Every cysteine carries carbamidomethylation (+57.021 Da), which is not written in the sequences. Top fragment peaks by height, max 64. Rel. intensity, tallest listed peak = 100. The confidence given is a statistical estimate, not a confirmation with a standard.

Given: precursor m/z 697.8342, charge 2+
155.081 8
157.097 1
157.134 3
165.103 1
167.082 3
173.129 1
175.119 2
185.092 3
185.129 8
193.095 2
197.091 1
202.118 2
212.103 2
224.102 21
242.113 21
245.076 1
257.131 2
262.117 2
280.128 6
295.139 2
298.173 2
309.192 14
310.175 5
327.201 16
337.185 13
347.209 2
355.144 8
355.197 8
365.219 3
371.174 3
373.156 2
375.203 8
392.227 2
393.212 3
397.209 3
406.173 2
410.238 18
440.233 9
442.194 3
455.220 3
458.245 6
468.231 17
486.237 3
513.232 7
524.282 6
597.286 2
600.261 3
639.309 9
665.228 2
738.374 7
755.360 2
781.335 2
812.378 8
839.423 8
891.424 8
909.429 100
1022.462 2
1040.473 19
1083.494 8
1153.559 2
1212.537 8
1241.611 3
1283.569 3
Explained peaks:
- b2, 155.081
- internal-PS-28, 157.097
- internal-PS-18, 167.082
- internal-PS, 185.092
- internal-PGG, 212.103
- b3-18, 224.102
- b3, 242.113
- y2, 310.175
- a4, 327.201
- b4-18, 337.185
- b4, 355.197
- y3, 397.209
- internal-PGGTE, 442.194
- y9^2, 455.220
- a5, 458.245
- b5-18, 468.231
- b5, 486.237
- internal-PGGTEA, 513.232
- y5, 597.286
- y7, 755.360
- y8, 812.378
- y9-18, 891.424
- y9, 909.429
- y10-18, 1022.462
- y10, 1040.473
- y11, 1153.559
Putative peptide: GPSLMPGGTEASYK (confidence 99%)
Molecular formula: C60H95N15O21S; Calculated mass: 1393.6548 Da; Neutral mass: 1393.654 Da; Order not shown by the fragments: G1-P2, G8-T9, E10-A11, Y13-K14

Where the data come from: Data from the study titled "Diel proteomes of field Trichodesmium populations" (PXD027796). Sample conditions: organism: Trichodesmium; material: colonies of mixed morphology; setting: open ocean surface, subtropical Atlantic; extract: SDS protein extract, tryptic digest. Proteins were proteolysed with trypsin. Mass spectrometer: Q Exactive HF.